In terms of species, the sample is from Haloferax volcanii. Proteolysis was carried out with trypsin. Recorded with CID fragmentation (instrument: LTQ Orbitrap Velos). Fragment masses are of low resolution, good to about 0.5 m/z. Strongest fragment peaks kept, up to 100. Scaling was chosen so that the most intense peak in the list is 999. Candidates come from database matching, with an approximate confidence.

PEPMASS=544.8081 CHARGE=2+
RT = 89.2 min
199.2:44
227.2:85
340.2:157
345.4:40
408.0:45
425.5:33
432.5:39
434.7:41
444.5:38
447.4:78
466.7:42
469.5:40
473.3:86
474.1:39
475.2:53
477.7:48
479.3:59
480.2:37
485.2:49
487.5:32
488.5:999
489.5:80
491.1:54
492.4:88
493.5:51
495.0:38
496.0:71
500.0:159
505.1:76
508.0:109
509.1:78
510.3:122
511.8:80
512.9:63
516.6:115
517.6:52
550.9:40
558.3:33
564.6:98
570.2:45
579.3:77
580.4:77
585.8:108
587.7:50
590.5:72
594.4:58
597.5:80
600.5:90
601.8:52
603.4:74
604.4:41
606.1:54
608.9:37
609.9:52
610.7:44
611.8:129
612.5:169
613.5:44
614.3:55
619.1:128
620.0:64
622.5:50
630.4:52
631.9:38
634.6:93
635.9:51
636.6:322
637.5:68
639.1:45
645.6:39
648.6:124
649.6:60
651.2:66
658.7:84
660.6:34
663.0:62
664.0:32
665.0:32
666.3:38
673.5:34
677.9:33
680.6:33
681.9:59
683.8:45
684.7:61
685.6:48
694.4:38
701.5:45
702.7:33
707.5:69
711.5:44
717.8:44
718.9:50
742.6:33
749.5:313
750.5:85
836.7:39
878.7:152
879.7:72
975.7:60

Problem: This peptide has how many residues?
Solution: 10 residues long.

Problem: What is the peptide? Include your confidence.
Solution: IPELGSFAVR
Posterior probability: 99%
Next best: none close

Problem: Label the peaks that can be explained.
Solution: 340.2 (b(3)); 345.4 (y(3)); 425.5 (a(4)); 488.5 (y(9)++); 492.4 (y(4)); 510.3 (b(5)); 597.5 (b(6)); 636.6 (y(6)); 637.5 (y(6) isotope); 749.5 (y(7)); 750.5 (y(7) isotope); 878.7 (y(8)); 879.7 (y(8) isotope)